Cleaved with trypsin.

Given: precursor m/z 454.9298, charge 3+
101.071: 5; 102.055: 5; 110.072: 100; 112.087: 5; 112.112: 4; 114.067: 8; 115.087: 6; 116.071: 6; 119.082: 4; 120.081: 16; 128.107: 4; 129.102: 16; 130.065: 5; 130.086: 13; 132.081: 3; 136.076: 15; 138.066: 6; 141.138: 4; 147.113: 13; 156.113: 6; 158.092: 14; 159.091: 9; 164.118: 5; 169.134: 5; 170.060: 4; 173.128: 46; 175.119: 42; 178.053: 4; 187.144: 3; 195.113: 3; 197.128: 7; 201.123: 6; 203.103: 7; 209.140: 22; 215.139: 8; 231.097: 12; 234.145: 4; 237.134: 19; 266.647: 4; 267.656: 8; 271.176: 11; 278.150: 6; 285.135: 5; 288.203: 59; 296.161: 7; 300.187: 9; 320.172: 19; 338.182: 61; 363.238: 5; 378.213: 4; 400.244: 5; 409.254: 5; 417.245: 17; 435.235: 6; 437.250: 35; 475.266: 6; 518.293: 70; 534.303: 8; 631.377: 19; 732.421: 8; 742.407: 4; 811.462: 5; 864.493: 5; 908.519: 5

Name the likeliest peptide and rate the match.
SIHVPPTITELR
Probability: 99%

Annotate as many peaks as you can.
102.06 imm E, 110.07 imm H, 112.09 imm R-NH3, 158.09 y1-NH3, 169.13 int VP-CO, 173.13 a2, 175.12 y1, 187.14 int TI-CO, 195.11 int PP, 197.13 int VP, 201.12 b2, 203.10 int TE-CO, 209.14 int HV-CO, 215.14 int TI, 231.10 int TE, 237.13 int HV, 267.66 b5 2+, 271.18 y2-NH3, 278.15 int PPT-H2O, 288.20 y2, 296.16 int PPT, 320.17 b3-H2O, 338.18 b3, 409.25 a4, 417.25 y3, 437.25 b4, 518.29 y4, 534.30 b5, 631.38 y5, 732.42 y6, 811.46 y7-H2O, 908.52 y8-H2O

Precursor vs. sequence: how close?
Calculated m/z: 454.9295; error: +0.6 ppm.

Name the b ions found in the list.
b2, b3, b4 and b5.